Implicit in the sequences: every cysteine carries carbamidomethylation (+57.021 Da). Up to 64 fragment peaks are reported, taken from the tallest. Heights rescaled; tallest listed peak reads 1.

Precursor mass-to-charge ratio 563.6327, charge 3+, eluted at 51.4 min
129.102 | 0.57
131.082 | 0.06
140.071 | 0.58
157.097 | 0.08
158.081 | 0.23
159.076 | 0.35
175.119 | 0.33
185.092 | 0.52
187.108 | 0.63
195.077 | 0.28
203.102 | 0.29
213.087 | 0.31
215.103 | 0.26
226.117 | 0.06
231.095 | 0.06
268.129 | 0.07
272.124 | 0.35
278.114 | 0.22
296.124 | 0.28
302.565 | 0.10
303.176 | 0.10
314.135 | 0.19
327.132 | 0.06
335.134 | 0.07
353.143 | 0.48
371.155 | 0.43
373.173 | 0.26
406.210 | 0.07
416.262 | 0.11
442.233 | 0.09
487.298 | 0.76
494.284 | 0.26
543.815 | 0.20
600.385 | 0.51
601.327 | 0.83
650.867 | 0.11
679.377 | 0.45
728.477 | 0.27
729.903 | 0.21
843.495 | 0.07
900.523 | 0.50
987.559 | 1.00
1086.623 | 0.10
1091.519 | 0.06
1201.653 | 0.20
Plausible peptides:
1) ETTGVDVSGDKIALQR, 99%
Mods: none
Monoisotopic mass: 1687.8741 Da
Peak identities: 129.102 = internal GV-28, 131.082 = internal TG-28, 157.097 = internal GV, 159.076 = internal TG, 175.119 = y1, 187.108 = internal VS, 203.102 = a2, 213.087 = b2-18, 215.103 = internal VD, 231.095 = b2, 272.124 = internal GVD, 303.176 = y2, 314.135 = b3-18, 371.155 = b4-18, 373.173 = internal TGVD, 416.262 = y3, 487.298 = y4, 494.284 = y9(2+), 543.815 = y10(2+), 600.385 = y5, 601.327 = y11(2+), 650.867 = y12(2+), 679.377 = y13(2+), 728.477 = y6, 729.903 = y14(2+), 843.495 = y7, 900.523 = y8, 987.559 = y9, 1086.623 = y10, 1201.653 = y11

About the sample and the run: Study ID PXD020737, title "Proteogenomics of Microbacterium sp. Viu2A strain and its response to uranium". The sample comes from Microbacterium sp. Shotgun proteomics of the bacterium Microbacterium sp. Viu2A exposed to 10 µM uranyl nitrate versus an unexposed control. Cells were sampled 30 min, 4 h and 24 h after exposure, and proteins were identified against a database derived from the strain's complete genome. The enzyme used for digestion was trypsin. Note that the instrument was Q Exactive HF.